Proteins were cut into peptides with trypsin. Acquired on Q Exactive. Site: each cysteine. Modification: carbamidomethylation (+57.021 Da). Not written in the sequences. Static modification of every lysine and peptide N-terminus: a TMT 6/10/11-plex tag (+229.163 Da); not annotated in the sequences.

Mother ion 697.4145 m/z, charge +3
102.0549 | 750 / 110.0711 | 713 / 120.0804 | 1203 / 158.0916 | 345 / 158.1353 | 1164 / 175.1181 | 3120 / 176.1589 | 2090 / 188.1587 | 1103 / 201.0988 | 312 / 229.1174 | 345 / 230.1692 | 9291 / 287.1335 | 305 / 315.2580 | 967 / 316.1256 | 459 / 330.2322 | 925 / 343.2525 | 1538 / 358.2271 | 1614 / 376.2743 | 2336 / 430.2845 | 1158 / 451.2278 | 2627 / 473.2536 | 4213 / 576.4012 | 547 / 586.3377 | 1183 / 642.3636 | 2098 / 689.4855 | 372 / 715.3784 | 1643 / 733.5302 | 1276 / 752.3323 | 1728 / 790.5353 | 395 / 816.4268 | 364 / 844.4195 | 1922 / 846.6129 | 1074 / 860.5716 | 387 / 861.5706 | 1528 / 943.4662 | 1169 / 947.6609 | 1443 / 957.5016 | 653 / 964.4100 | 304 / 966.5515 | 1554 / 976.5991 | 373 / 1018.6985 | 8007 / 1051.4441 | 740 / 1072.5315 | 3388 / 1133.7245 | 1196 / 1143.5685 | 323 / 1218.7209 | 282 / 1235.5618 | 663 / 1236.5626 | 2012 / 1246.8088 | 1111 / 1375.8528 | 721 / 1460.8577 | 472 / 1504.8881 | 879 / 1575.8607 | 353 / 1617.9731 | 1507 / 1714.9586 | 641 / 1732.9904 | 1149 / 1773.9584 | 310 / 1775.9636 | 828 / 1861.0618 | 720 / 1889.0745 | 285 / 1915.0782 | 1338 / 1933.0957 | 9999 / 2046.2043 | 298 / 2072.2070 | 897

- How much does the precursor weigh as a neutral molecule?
  It comes to 2089.222 Da, via (m/z − 1.00728) × 3.

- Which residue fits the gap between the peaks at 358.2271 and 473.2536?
  Subtraction gives 115.0265, which matches the residue mass of aspartate (D) (115.0269).

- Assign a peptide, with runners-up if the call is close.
  QDIEELDATLKK (0.99)

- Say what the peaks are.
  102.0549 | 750 [imm(E)] / 110.0711 | 713 [unassigned] / 120.0804 | 1203 [unassigned] / 158.0916 | 345 [unassigned] / 158.1353 | 1164 [unassigned] / 175.1181 | 3120 [unassigned] / 176.1589 | 2090 [unassigned] / 188.1587 | 1103 [unassigned] / 201.0988 | 312 [unassigned] / 229.1174 | 345 [unassigned] / 230.1692 | 9291 [cleaved tag] / 287.1335 | 305 [unassigned] / 315.2580 | 967 [unassigned] / 316.1256 | 459 [unassigned] / 330.2322 | 925 [a1] / 343.2525 | 1538 [unassigned] / 358.2271 | 1614 [b1] / 376.2743 | 2336 [y1] / 430.2845 | 1158 [unassigned] / 451.2278 | 2627 [unassigned] / 473.2536 | 4213 [b2] / 576.4012 | 547 [unassigned] / 586.3377 | 1183 [b3] / 642.3636 | 2098 [unassigned] / 689.4855 | 372 [unassigned] / 715.3784 | 1643 [b4] / 733.5302 | 1276 [y2] / 752.3323 | 1728 [unassigned] / 790.5353 | 395 [unassigned] / 816.4268 | 364 [a5] / 844.4195 | 1922 [b5] / 846.6129 | 1074 [y3] / 860.5716 | 387 [unassigned] / 861.5706 | 1528 [unassigned] / 943.4662 | 1169 [unassigned] / 947.6609 | 1443 [y4] / 957.5016 | 653 [b6] / 964.4100 | 304 [unassigned] / 966.5515 | 1554 [unassigned] / 976.5991 | 373 [unassigned] / 1018.6985 | 8007 [y5] / 1051.4441 | 740 [unassigned] / 1072.5315 | 3388 [b7] / 1133.7245 | 1196 [y6] / 1143.5685 | 323 [b8] / 1218.7209 | 282 [unassigned] / 1235.5618 | 663 [unassigned] / 1236.5626 | 2012 [unassigned] / 1246.8088 | 1111 [y7] / 1375.8528 | 721 [y8] / 1460.8577 | 472 [unassigned] / 1504.8881 | 879 [y9] / 1575.8607 | 353 [unassigned] / 1617.9731 | 1507 [y10] / 1714.9586 | 641 [b11] / 1732.9904 | 1149 [y11] / 1773.9584 | 310 [unassigned] / 1775.9636 | 828 [unassigned] / 1861.0618 | 720 [unassigned] / 1889.0745 | 285 [unassigned] / 1915.0782 | 1338 [unassigned] / 1933.0957 | 9999 [unassigned] / 2046.2043 | 298 [unassigned] / 2072.2070 | 897 [unassigned]

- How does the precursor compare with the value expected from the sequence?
  Theory gives m/z 697.4153; the error is then -1.1 ppm.

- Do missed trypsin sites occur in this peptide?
  The chain stayed uncut after K11, which makes 1.

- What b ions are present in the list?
  b1, b2, b3, b4, b5, b6, b7, b8 and b11.

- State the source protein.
  Myosin motor domain-containing protein (NEMVEDRAFT_v1g60683, A7RUF8), residues 234 to 245.